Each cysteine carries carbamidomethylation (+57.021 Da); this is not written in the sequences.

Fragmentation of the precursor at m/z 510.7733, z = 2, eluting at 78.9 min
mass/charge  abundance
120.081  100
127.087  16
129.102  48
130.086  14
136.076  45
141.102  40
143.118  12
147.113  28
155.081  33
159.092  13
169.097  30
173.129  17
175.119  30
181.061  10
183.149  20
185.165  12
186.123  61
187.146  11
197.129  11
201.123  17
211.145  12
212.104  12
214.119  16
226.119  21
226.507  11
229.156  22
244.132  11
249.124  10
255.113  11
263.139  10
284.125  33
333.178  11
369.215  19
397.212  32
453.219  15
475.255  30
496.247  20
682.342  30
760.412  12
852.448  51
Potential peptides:
1) APGISVYGEK 0.99
Precursor mass error: +3.2 ppm
Neutral mass: 1019.532 Da
Specificity: one end was not made by the enzyme
Order taken from the database: S5-V6, G8-E9
Assignments: 852.448 -> y8 | 129.102 -> y1-H2O | 136.076 -> imm(Y) | 141.102 -> a2 | 169.097 -> b2 | 475.255 -> y9^2 | 682.342 -> y6 | 147.113 -> y1 | 226.119 -> b3 | 496.247 -> y4 | 130.086 -> y1-NH3 | 333.178 -> y3

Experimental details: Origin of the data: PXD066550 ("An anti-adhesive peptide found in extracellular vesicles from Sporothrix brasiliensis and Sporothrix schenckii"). The sample was obtained from Sporothrix sp. Extracellular vesicles were isolated from two sporotrichosis agents, Sporothrix brasiliensis and Sporothrix schenckii, grown on solid medium, and their protein cargo was characterised by label-free proteomics to find shared and species-specific components. Three biological replicates per species were run, mostly in technical duplicate. The protease here was trypsin. MS/MS on Orbitrap Exploris 480, fragmentation by HCD.